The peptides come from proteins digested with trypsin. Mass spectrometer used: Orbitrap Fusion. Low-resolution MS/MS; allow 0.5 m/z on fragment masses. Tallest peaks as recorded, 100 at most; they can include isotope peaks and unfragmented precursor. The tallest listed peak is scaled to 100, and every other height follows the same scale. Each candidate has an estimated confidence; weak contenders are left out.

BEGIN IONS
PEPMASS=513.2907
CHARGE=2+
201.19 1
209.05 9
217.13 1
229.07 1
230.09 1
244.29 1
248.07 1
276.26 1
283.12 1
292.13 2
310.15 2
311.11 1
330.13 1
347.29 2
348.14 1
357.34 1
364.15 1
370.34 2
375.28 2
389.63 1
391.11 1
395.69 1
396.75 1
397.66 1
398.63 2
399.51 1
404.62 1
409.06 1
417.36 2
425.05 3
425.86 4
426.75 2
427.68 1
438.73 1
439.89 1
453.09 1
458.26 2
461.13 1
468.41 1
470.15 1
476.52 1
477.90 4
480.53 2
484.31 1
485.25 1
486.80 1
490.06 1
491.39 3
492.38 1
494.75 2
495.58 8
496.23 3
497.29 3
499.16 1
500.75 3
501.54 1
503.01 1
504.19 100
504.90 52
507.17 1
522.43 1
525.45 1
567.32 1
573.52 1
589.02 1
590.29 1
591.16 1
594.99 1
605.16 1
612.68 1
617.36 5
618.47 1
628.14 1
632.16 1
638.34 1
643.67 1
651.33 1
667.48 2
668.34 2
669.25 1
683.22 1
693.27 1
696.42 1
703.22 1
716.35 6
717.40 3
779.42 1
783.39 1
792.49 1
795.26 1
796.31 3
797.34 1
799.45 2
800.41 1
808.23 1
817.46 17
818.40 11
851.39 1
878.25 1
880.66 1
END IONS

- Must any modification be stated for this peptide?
  Nope.

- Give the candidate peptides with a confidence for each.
  AHTVLEVTR
Match confidence: 0.99

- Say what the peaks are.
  {"375.28": "y3", "617.36": "y5", "716.35": "y6", "817.46": "y7", "477.90": "y8 2+", "209.05": "b2", "799.45": "y7-H2O", "618.47": "y5 iso1", "717.40": "y6 iso1", "800.41": "y7-H2O iso1", "818.40": "y7 iso1"}

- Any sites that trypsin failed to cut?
  Zero.